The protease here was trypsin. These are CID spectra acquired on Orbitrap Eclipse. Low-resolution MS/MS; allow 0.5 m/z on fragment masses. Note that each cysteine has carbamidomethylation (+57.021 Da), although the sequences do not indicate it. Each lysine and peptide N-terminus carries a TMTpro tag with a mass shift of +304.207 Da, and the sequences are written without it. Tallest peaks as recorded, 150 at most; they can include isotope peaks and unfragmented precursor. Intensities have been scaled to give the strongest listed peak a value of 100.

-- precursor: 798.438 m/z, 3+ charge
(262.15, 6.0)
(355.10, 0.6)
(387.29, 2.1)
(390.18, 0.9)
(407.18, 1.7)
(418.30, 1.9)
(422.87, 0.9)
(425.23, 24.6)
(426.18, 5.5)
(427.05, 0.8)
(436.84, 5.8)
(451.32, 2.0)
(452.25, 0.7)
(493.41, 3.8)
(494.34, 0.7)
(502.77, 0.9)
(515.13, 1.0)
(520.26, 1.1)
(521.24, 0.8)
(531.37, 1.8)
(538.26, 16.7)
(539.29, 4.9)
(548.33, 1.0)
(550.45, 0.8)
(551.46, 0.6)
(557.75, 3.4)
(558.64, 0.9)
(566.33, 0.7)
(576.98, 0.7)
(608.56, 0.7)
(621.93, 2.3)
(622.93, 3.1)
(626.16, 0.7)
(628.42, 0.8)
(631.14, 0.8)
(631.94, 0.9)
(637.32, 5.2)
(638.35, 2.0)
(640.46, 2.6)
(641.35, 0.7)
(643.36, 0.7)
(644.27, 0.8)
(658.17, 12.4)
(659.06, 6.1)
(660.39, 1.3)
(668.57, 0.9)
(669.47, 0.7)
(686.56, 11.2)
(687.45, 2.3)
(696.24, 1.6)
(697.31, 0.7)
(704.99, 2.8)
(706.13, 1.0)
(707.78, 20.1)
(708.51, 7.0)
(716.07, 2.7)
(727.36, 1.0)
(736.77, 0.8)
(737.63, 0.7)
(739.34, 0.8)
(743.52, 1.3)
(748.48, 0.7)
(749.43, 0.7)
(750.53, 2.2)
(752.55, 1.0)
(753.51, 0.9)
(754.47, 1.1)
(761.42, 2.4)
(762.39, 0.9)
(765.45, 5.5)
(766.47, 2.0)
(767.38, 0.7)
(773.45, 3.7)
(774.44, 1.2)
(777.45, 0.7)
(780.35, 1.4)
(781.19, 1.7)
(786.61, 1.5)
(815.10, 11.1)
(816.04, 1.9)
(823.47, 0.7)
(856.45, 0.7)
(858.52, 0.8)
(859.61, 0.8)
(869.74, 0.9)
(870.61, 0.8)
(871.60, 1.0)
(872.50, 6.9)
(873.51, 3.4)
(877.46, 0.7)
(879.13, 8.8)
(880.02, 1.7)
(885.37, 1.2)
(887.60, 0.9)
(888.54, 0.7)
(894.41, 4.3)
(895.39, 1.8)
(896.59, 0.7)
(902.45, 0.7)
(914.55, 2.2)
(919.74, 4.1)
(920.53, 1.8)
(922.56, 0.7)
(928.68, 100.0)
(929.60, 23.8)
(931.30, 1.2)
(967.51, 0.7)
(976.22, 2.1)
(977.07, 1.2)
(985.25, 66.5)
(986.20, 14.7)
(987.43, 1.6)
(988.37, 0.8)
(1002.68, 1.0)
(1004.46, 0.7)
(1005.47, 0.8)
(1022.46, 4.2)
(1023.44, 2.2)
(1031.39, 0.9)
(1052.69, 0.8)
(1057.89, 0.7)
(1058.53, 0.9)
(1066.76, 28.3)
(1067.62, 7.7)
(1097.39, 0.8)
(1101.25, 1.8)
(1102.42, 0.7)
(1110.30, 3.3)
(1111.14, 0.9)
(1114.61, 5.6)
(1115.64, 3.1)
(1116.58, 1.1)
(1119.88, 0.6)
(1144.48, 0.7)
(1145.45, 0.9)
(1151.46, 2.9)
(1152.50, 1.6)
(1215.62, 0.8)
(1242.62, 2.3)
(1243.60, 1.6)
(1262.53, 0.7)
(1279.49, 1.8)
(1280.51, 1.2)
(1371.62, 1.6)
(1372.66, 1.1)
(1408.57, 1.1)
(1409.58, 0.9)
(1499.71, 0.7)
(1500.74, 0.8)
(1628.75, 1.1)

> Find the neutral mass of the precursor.
The m/z less the proton mass (1.00728), all multiplied by 3, is 2392.292 Da.

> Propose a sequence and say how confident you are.
LLQNVLEQEQEQVLYSR - 0.99

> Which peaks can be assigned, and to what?
262.15 [y2] | 425.23 [y3] | 426.18 [y3 isotope] | 538.26 [y4] | 539.29 [y4 isotope] | 621.93 [b8 2+] | 637.32 [y5] | 638.35 [y5 isotope] | 640.46 [y10 2+] | 686.56 [b9 2+] | 704.99 [y11 2+] | 750.53 [b10 2+] | 761.42 [y12 2+] | 765.45 [y6] | 766.47 [y6 isotope] | 773.45 [b4] | 774.44 [b4 isotope] | 815.10 [b11 2+] | 872.50 [b5] | 873.51 [b5 isotope] | 879.13 [b12 2+] | 894.41 [y7] | 895.39 [y7 isotope] | 928.68 [b13 2+] | 976.22 [b14-H2O 2+] | 985.25 [b14 2+] | 1022.46 [y8] | 1023.44 [y8 isotope] | 1066.76 [b15 2+] | 1110.30 [b16 2+] | 1114.61 [b7] | 1115.64 [b7 isotope] | 1151.46 [y9] | 1152.50 [y9 isotope] | 1242.62 [b8] | 1243.60 [b8 isotope]

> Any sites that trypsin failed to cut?
The peptide contains none.

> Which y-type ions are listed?
y2, y3, y4, y5, y6, y7, y8, y9, y10, y11 and y12.